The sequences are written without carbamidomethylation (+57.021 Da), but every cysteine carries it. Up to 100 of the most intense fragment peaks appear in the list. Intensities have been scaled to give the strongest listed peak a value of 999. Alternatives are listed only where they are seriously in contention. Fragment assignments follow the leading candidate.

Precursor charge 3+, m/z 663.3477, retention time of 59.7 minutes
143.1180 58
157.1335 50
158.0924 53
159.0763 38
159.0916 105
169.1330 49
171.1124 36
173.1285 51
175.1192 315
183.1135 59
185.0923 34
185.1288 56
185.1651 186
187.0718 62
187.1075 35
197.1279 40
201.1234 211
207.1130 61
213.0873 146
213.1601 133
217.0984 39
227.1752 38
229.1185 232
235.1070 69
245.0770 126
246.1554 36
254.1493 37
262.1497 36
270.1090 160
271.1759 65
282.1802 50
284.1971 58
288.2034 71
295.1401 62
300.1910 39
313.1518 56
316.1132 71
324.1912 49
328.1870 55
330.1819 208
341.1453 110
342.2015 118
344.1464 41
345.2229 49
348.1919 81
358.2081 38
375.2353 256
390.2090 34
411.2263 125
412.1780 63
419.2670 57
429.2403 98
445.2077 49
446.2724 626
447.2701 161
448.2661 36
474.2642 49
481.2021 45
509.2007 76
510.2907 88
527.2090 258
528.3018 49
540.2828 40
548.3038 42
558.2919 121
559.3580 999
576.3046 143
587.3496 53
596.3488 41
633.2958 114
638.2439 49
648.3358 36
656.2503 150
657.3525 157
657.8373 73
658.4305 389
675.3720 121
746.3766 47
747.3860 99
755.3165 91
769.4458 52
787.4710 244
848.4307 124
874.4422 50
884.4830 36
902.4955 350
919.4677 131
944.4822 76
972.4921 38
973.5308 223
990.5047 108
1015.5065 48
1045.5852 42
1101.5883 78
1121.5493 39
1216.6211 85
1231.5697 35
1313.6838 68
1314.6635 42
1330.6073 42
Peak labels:
157.1335 → internal-IA-CO
158.0924 → y1-NH3
159.0763 → internal-AS
169.1330 → internal-VP-CO
173.1285 → internal-SL-CO
175.1192 → y1
183.1135 → internal-SL-H2O
185.0923 → internal-PD-CO
185.1288 → internal-IA
185.1651 → internal-LV-CO
187.0718 → internal-AD
197.1279 → internal-VP
201.1234 → internal-SL
207.1130 → a2
213.0873 → internal-PD
213.1601 → internal-LV
217.0984 → b2-H2O
229.1185 → internal-VE
235.1070 → b2
245.0770 → internal-DE
270.1090 → internal-PDG
271.1759 → y2-NH3
282.1802 → internal-SLV-H2O
284.1971 → internal-VIA
288.2034 → y2
300.1910 → internal-SLV
316.1132 → internal-ADE
324.1912 → internal-LVE-H2O
328.1870 → internal-VEV
330.1819 → b3-H2O
341.1453 → internal-PDGA
342.2015 → internal-LVE
344.1464 → internal-DEV
348.1919 → b3
358.2081 → y3-NH3
375.2353 → y3
429.2403 → y4-NH3
446.2724 → y4
527.2090 → internal-PDGAAD
558.2919 → b5-H2O
559.3580 → y5
576.3046 → b5
648.3358 → y13-H2O++
657.3525 → prec-H2O+++
658.4305 → y6
675.3720 → b6
787.4710 → y7
884.4830 → y8-H2O
902.4955 → y8
944.4822 → b9
973.5308 → y9
1015.5065 → b10
1101.5883 → y11
1216.6211 → y12
1313.6838 → y13
1330.6073 → b13
Assignment: FSLVEVPDGAADEVIASLR
Confidence: near certain, 99%
Formula: C88H142N22O30
Monoisotopic mass: 1987.0262 Da
Intensity explained: 73%
Bonds covered: 16 of 18
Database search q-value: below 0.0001

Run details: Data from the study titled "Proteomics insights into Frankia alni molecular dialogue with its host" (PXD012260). Sample source (organism): Frankia alni ACN14a. The sample: strain: ACN14a. Protease used: trypsin. Acquired on Q Exactive.